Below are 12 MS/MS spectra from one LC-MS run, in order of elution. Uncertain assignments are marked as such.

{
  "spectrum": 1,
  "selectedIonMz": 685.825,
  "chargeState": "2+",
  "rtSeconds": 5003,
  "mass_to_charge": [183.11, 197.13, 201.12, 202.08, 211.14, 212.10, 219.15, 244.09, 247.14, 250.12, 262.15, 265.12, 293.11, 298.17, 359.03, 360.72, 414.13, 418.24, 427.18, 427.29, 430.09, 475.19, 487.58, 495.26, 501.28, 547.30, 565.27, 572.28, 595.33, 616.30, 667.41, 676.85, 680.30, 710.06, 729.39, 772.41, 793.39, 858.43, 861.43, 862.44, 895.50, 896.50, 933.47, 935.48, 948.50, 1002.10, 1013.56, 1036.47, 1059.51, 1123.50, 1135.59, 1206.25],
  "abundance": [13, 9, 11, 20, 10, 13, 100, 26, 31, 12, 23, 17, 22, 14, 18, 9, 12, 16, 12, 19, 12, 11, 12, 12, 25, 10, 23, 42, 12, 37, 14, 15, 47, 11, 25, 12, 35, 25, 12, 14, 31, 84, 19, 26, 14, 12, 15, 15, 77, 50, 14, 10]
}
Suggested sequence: VFSNELDM[Oxidation]ATAR with an M+1 precursor 99%
Intensity explained: 43%
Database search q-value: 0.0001
Protein match: Oxidoreductase, Gfo/Idh/MocA family (CT0991, Q8KDQ4)
Position in protein: 189-200
Order not fixed by the main ion series: V1-F2, N4-E5, A9-R12
Fragment matches:
a2	219.15
y10-CH4SO	1059.51
y10	1123.50
y6	680.30
y6-CH4SO	616.30
y7	793.39
b2	247.14
y8-CH4SO	858.43
y7-CH4SO	729.39
y5-CH4SO	501.28
y5	565.27
y4	418.24
y9	1036.47

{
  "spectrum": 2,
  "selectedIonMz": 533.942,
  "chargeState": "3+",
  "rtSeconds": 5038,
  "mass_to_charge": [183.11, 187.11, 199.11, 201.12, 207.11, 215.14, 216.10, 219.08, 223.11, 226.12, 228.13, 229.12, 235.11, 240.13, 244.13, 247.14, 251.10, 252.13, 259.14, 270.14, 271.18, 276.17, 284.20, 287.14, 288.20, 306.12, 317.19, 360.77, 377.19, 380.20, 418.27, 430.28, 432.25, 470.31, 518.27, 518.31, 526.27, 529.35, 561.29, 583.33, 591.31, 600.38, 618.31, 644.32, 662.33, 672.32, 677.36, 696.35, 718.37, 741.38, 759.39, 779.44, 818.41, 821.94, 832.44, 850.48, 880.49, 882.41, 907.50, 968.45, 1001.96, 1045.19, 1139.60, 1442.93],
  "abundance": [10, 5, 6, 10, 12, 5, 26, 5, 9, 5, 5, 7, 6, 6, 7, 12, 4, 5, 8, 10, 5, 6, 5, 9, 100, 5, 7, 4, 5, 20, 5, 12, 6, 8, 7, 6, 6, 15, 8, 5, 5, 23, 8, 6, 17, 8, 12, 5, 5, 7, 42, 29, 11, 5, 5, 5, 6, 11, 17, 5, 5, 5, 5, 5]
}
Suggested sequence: FKLNSSYPTEEGVK with an M+1 precursor 90%
Intensity explained: 19%
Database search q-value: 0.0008
Protein match: Probable membrane transporter protein (CT0742, Q8KEE7)
Position in protein: 138-151
Order not fixed by the main ion series: F1-K2, L3-S6, E11-K14
Fragment matches:
y7	759.39
y7^2+	380.20
y6	662.33
b6	677.36
y5	561.29
y7-H2O	741.38
y6-H2O	644.32
y4	432.25
b2	276.17

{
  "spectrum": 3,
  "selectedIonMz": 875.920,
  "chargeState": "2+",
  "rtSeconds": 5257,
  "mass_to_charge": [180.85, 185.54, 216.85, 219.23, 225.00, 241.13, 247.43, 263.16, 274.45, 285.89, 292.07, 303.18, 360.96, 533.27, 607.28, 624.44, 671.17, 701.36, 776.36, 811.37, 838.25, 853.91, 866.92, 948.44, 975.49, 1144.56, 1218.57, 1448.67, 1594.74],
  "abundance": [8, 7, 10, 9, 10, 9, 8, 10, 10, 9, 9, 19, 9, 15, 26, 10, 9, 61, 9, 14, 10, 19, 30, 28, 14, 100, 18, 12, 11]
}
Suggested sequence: YGETRPVATNETEAGR 90%
Intensity explained: 64%
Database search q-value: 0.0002
Protein match: OmpA family protein (CT1353, Q8KCR0)
Position in protein: 189-204
Cleavage: one end was not made by the enzyme
Order not fixed by the main ion series: Y1-E3, T4-R5, P6-V7, A8-T9, N10-E11, T12-E13, A14-R16
Fragment matches:
y11	1144.56
y13^2+	701.36
parent-H2O^2+	866.92
y9	948.44
b5	607.28
y3	303.18
b11	1218.57
y5	533.27
b9	975.49
b13	1448.67
y7	776.36

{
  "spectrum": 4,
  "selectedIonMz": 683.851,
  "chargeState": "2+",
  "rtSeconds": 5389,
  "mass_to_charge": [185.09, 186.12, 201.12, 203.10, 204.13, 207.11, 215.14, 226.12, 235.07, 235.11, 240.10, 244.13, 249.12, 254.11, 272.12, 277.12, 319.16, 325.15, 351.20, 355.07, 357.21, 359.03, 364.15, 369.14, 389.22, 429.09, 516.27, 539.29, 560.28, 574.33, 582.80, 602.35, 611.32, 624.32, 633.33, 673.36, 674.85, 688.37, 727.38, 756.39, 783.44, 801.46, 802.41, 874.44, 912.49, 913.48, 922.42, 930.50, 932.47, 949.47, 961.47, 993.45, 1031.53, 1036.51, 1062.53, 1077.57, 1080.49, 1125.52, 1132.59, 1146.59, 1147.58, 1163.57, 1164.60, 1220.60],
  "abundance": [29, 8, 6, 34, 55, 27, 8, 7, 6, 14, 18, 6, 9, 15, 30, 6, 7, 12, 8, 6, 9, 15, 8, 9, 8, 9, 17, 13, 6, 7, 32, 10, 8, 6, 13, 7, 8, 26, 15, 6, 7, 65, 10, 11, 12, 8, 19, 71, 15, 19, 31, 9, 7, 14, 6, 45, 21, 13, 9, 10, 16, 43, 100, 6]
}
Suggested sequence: TTSFELNRVDGK 99%
Intensity explained: 66%
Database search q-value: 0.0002
Protein match: Sulfide dehydrogenase, flavoprotein subunit, putative (CT1025, Q8KDM1)
Position in protein: 216-227
Cleavage: one end was not made by the enzyme
Order not fixed by the main ion series: none
Fragment matches:
y10	1164.60
y8	930.50
y7	801.46
y2	204.13
y9	1077.57
b10	1163.57
b2	203.10
y10^2+	582.80
b3-H2O	272.12
b2-H2O	185.09
internal-SF-CO	207.11
y6	688.37
b8	949.47
y10-NH3	1147.58
internal-SF	235.11
y9^2+	539.29
y11^2+	633.33
y8-H2O	912.49
y10-H2O	1146.59
internal-FE-CO	249.12
internal-SFE	364.15
parent-H2O^2+	674.85
y2-H2O	186.12
y8-NH3	913.48
y3	319.16
y5	574.33
y7-H2O	783.44
y11-H2O^2+	624.32
internal-FE	277.12
b11	1220.60

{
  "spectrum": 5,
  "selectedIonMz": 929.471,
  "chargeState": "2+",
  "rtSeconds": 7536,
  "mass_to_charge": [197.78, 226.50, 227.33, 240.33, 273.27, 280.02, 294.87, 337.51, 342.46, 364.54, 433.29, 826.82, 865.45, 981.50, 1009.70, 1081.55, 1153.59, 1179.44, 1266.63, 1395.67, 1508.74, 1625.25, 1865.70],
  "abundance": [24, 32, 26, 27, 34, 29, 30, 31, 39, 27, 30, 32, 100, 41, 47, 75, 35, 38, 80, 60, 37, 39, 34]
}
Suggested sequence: GYKLENATMAYLGQAAR with an M+1 precursor 90%
Intensity explained: 27%
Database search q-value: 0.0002
Protein match: Chaperonin GroEL (groEL, Q8KF02)
Position in protein: 306-322
Order not fixed by the main ion series: G1-K3, N6-A7, T8-R17
Fragment matches:
y12	1266.63
y10	1081.55
y13	1395.67
y14	1508.74

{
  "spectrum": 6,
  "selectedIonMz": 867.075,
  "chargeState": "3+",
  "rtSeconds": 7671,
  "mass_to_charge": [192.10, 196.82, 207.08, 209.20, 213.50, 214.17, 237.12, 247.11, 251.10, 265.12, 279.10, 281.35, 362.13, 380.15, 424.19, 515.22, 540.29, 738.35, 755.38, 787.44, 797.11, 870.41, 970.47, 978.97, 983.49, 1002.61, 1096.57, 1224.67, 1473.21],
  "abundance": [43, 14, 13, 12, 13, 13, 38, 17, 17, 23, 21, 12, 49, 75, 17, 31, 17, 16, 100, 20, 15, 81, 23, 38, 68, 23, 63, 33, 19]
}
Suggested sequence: YTDYVWNSDTEKLIDQSVHER with an M+1 precursor 90%
Intensity explained: 73%
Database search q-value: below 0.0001
Protein match: Basic membrane protein A (bmpA, Q8KDL1)
Position in protein: 310-330
Order not fixed by the main ion series: Y1-T2, Y4-V5, W6-E11, Q16-S17, V18-R21
Fragment matches:
y6	755.38
y7	870.41
b3	380.15
y8	983.49
y9	1096.57
b3-H2O	362.13
y16^2+	978.97
a2	237.12
y10	1224.67
b2	265.12
internal-DY	279.10
b2-H2O	247.11
y3-NH3	424.19
y4	540.29
internal-DY-CO	251.10
y6-NH3	738.35

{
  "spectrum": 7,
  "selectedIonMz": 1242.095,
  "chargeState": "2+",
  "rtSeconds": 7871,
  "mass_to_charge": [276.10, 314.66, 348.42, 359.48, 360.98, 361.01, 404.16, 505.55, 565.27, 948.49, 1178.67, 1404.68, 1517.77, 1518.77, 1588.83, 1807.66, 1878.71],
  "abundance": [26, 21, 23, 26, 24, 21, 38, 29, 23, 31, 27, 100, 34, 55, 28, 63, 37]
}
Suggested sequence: M[Oxidation]QQYAQQAIGEQAAALQAQFDR with an M+1 precursor 90%
Intensity explained: 55%
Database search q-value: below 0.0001
Protein match: Penicillin-binding protein 1 (ponA, Q8KFZ4)
Position in protein: 298-319
Order not fixed by the main ion series: M1-Q2, Y4-Q7, G10-A14, A15-A18, Q19-R22
Fragment matches:
y13	1404.68
y14 iso1	1518.77
b3	404.16
y14	1517.77
y8	948.49
y15	1588.83
b2	276.10
y4	565.27

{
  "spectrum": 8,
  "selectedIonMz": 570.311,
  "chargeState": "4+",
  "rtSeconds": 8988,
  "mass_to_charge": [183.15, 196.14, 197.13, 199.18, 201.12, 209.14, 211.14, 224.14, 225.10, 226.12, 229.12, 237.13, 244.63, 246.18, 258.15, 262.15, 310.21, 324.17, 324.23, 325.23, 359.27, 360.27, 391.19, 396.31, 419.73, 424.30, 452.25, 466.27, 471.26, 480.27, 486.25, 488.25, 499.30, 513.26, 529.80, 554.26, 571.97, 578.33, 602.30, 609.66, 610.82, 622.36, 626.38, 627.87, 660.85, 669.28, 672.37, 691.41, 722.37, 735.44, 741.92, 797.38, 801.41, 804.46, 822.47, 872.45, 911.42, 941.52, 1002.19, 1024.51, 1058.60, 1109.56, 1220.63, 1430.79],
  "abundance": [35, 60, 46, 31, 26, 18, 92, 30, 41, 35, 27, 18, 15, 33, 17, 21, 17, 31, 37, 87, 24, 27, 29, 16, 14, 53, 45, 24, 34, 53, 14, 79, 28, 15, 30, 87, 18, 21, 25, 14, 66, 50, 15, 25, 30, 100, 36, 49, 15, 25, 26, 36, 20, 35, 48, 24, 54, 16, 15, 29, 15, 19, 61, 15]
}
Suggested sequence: QILDLGLS[Dehydrated]HVPVLNKDYTDR 45%; QILD[Dehydrated]LGLSHVPVLNKDYTDR 35%
These differ only in where the modification sits.
Protein match: Glutamine synthetase (glnA, Q8KCK4)
Position in protein: 423-442
Fragment matches (top candidate):
y5	669.28
y4	554.26
y10^2+	610.82
y10	1220.63
y7	911.42
b9^2+	480.27
b6-H2O	622.36
b8	822.47
internal-VP	197.13
b4-H2O	452.25
y6	797.38
b8-H2O	804.46
b9-H2O^2+	471.26
b10^2+	529.80
b2-H2O	224.14
y3	391.19
y8	1024.51
internal-LD	229.12
internal-LD-CO	201.12
b7-H2O	735.44
b12^2+	627.87
y10-NH3^2+	602.30
b11^2+	578.33
internal-HV-CO	209.14
internal-HV	237.13
internal-PVL	310.21
b9-H2O	941.52
b10	1058.60
y12^3+	486.25

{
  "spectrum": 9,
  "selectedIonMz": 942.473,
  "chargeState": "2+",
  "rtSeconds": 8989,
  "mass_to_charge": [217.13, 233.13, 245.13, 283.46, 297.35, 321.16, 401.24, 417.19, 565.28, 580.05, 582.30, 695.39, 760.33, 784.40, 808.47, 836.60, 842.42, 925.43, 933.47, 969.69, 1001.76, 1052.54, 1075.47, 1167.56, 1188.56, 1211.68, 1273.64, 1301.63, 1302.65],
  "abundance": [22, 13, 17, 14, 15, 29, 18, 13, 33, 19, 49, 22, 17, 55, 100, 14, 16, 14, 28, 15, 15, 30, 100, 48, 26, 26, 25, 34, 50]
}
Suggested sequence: VTDIMRDEDLLPFYR with an M+1 precursor 90%
Intensity explained: 71%
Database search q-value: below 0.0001
Protein match: Magnesium-protoporphyrin IX monomethyl ester oxidative cyclase, 66 kDa subunit (bchE, H2VFK1)
Position in protein: 281-295
Order not fixed by the main ion series: V1-D3, I4-R6, E8-D9, P12-R15
Fragment matches:
y6	808.47
b9	1075.47
y12^2+	784.40
b11 iso1	1302.65
y4	582.30
y9	1167.56
b11	1301.63
y4-NH3	565.28
y8	1052.54
y2-NH3	321.16
b10	1188.56
a11	1273.64
y5	695.39
internal-IM	245.13

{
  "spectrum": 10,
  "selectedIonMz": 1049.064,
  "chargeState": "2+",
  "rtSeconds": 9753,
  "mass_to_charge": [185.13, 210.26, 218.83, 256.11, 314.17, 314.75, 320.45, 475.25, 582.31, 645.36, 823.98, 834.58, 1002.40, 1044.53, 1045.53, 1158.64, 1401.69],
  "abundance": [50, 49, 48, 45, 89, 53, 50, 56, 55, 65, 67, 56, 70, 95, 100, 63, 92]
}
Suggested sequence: ALEVGLIDQIGGLGDAVQEAK with an M+1 precursor 50%; ALEVGLIDQ[Deamidated]IGGLGDAVQEAK 40%
The 1 Da shift has two readings: isotope or deamidation.
Protein match: Protease IV (sppA, Q8KBY8)
Position in protein: 493-513
Fragment matches (top candidate):
y11 iso1	1045.53
y11	1044.53
b3	314.17
y6	645.36
y4	475.25
b2	185.13

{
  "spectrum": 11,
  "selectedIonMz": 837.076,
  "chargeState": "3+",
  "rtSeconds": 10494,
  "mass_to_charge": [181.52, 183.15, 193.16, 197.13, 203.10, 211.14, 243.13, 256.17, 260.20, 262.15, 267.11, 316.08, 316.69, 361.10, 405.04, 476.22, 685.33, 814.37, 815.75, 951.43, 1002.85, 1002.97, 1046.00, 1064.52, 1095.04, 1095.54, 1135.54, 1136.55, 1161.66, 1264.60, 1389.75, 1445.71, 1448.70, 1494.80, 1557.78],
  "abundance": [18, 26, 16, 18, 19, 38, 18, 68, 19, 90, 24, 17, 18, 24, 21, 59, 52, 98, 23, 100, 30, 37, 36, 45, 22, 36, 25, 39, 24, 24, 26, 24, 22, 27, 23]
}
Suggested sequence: GVVVAM[Oxidation]SRDEALEAIHEFFESR with an M+1 precursor 90%
Intensity explained: 57%
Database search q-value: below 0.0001
Protein match: Phosphoribosylamine--glycine ligase (purD, Q8KBV8)
Position in protein: 156-177
Order not fixed by the main ion series: G1-V3, V4-E10, A11-L12, F18-E20, S21-R22
Fragment matches:
y7	951.43
y6	814.37
y2	262.15
b3	256.17
y7^2+	476.22
y5	685.33
y8	1064.52
y9 iso1	1136.55
y9	1135.54
y10	1264.60
internal-HE	267.11
b15	1557.78
y12	1448.70
internal-LE	243.13

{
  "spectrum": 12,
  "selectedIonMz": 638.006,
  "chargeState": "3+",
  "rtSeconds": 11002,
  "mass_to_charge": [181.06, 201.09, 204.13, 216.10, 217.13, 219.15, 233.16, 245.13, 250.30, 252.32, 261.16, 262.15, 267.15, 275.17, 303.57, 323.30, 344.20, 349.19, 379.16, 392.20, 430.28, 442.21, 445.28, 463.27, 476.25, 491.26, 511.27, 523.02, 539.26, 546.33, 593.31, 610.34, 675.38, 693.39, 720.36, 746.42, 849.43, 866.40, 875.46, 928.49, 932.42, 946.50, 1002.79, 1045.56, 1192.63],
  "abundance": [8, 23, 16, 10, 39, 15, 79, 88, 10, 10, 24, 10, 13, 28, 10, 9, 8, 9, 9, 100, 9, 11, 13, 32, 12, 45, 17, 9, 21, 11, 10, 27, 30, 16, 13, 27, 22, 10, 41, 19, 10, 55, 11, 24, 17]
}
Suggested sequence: no confident match

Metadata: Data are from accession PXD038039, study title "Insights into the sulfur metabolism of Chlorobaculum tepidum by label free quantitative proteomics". Sampled organism(s): Chlorobaculum tepidum TLS. Sample details: material: whole cell lysate; time: 40 hours post incubation. Enzyme: trypsin. Fragmentation was done with HCD.